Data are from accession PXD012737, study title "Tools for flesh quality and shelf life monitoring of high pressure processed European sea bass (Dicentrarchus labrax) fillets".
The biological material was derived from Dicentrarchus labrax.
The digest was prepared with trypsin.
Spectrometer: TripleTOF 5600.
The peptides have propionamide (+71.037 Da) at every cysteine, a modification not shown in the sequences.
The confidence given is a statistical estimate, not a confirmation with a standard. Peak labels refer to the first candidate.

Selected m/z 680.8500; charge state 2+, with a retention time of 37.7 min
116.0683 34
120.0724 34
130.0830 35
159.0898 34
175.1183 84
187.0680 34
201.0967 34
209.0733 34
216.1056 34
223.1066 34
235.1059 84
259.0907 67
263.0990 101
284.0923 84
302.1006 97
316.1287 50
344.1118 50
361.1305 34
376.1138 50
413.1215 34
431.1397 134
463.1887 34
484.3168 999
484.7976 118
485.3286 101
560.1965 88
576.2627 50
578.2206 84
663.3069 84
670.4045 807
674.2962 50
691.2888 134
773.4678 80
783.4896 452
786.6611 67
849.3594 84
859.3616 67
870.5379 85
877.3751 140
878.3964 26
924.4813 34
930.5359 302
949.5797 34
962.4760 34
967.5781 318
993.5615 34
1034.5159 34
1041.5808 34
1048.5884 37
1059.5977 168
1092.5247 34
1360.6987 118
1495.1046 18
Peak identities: {"175.1183": "y(1)", "484.3168": "y(4)", "670.4045": "y(5)", "783.4896": "y(6)", "1059.5977": "y(8)", "302.1006": "b(3)", "431.1397": "b(4)", "578.2206": "b(5)", "691.2888": "b(6)", "877.3751": "b(7)", "1041.5808": "y(8)-H2O", "284.0923": "b(3)-H2O", "560.1965": "b(5)-H2O", "859.3616": "b(7)-H2O", "1360.6987": "precursor", "259.0907": "internal EE", "159.0898": "immonium W"}
ID: DGEEFLWPVLR
Certainty: 99%
Mass error: +2.3 ppm
Share of listed intensity explained: 61%
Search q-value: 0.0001
Protein match: Inter-alpha-trypsin inhibitor heavy chain 3b, tandem duplicate 1 (LOC127372346, A0A8P4KPX1)
Organism: Dicentrarchus labrax
Measured neutral mass: 1359.685 Da
Stretches of unproven order: D1-E3, P8-L10